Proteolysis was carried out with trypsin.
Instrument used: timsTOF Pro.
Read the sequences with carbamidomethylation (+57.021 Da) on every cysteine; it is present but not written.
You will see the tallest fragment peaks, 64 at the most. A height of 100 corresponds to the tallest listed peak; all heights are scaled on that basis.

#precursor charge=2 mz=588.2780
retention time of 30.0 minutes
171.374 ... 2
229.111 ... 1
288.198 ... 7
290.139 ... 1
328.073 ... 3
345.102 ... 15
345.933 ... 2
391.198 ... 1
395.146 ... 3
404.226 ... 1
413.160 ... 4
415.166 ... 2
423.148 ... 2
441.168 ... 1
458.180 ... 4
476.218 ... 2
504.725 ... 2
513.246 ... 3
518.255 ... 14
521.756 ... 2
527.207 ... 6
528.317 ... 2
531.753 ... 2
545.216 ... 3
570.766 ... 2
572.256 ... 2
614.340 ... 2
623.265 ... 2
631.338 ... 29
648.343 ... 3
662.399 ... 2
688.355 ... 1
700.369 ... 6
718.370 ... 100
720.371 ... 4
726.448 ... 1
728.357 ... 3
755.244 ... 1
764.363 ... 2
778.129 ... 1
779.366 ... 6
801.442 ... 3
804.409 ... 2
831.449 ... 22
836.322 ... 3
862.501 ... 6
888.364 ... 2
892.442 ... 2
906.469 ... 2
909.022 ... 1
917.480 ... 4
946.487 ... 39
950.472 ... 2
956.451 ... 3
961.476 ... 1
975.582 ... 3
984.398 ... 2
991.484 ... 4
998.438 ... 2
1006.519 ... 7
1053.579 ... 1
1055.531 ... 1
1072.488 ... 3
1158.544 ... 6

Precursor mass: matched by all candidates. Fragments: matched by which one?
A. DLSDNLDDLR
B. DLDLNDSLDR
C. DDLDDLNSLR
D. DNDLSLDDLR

D - DNDLSLDDLR. b and y ions with a match: 5 for A, 0 for B, 2 for C and 10 for D.

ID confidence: 99%
Annotated peaks:
y2 288.20
b3-NH3 328.07
b3 345.10
b4-NH3 441.17
b4 458.18
y4 518.26
y9-H2O 2+ 521.76
b5-H2O 527.21
b5 545.22
y5 631.34
y6-H2O 700.37
y6 718.37
y7 831.45
b8 888.36
y8 946.49
b9-NH3 984.40